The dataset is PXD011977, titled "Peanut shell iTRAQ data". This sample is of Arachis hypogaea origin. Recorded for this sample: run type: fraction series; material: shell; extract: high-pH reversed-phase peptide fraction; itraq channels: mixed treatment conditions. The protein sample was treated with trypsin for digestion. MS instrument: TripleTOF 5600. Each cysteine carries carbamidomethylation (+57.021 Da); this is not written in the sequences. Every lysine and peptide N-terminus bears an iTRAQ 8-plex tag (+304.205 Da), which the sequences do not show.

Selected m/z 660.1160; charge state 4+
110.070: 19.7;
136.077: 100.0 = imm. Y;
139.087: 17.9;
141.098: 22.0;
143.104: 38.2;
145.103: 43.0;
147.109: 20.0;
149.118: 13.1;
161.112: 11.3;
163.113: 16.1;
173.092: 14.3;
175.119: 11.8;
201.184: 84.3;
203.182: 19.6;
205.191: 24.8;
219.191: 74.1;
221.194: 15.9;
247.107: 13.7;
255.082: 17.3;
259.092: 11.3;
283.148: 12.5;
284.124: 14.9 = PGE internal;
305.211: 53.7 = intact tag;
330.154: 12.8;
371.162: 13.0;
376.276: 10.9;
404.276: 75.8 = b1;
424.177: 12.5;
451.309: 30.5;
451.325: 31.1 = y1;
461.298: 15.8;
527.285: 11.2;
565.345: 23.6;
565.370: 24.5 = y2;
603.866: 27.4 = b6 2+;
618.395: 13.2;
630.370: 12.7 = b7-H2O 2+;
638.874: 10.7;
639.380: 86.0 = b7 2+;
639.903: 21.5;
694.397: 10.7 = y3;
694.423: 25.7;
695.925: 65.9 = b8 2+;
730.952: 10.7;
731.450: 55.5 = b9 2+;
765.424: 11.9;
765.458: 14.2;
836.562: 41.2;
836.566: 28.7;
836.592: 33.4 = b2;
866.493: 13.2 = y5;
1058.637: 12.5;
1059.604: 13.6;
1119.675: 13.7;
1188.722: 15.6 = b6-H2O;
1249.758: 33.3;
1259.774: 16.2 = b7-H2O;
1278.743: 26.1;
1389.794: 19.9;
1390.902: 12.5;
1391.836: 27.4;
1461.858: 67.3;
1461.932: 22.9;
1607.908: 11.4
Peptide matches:
#1 VKPGESALAFYTAENK [0.99]
Precursor mass error: -22.5 ppm | Backbone bonds with an ion: 10 of 15 | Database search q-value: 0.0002 | Observed mass: 2636.435 Da | Residues whose order the peaks leave open: P3-S6, F10-Y11, T12-A13